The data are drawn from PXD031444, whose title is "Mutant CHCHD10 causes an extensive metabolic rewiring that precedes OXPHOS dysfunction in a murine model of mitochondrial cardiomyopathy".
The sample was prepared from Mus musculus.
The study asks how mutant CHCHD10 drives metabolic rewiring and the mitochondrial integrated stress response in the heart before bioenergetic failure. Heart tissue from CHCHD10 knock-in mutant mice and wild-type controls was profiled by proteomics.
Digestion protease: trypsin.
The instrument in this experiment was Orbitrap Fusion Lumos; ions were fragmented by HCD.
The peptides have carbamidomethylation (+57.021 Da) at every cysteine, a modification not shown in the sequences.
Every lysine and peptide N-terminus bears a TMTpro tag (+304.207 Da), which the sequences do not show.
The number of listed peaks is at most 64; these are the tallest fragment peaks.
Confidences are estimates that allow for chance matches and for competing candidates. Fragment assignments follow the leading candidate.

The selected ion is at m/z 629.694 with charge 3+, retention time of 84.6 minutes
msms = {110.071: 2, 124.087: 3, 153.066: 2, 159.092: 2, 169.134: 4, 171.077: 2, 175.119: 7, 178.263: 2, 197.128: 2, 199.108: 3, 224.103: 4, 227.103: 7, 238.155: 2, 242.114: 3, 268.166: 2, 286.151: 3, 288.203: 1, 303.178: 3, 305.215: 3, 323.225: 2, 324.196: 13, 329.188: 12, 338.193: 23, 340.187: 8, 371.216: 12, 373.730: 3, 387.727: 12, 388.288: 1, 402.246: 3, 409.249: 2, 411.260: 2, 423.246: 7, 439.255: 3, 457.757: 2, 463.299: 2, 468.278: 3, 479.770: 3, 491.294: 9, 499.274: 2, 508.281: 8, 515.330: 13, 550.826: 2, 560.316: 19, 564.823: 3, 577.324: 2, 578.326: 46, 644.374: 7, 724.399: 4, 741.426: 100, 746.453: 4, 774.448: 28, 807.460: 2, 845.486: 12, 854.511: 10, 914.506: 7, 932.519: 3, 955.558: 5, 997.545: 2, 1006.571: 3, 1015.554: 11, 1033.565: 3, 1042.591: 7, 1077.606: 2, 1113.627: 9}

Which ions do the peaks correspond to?
mz,ion
159.092,imm(W)
169.134,int PV-CO
175.119,y1
197.128,int PV
199.108,int PE-CO
227.103,int PE
268.166,int PVA
286.151,y2-NH3
303.178,y2
305.215,cleaved tag
340.187,int LPE
371.216,y6(2+)
402.246,y3
439.255,int PELV
463.299,a1
491.294,b1
515.330,y4
560.316,b2-H2O
578.326,b2
644.374,y5
724.399,y6-NH3
741.426,y6
746.453,a4
774.448,b4
845.486,b5
854.511,y7
914.506,b6-H2O
932.519,b6
955.558,y8
1015.554,b7-H2O
1033.565,b7
1042.591,y9
1113.627,y10

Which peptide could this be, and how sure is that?
WSPVASTLPELVQR (0.99)

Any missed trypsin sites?
Zero missed sites.

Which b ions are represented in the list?
b1, b2, b4, b5, b6 and b7.

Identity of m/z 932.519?
At m/z 932.519: b6, corresponding to the first 6 residues (WSPVAS), charge 1+.